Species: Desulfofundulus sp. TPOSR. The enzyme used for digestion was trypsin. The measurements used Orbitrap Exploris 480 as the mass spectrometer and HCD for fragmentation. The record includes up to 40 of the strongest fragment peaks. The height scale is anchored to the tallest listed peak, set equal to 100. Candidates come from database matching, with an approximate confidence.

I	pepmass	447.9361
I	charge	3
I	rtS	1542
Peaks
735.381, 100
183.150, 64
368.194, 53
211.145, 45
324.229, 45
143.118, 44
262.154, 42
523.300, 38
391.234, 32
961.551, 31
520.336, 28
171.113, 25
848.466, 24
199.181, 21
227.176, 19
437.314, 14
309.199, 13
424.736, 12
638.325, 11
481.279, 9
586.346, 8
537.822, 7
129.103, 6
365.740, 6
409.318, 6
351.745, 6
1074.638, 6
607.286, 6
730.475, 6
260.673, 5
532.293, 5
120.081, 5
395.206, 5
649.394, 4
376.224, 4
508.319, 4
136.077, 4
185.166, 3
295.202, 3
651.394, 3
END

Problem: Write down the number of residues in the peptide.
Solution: Residues: 12.

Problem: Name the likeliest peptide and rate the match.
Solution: VAPILLPDYRGK
How sure: 99%

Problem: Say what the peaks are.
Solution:
523.300: y4
262.154: y4^2+
638.325: y5
735.381: y6
368.194: y6^2+
848.466: y7
424.736: y7^2+
961.551: y8
481.279: y8^2+
1074.638: y9
537.822: y9^2+
586.346: y10^2+
391.234: y10^3+
171.113: b2
129.103: y1-H2O
143.118: a2
183.150: int(PI-CO)
199.181: int(IL-CO)
211.145: int(PI)
227.176: int(IL)
324.229: int(PIL)
437.314: int(PILL)
649.394: int(PILLPD)
136.077: Y immonium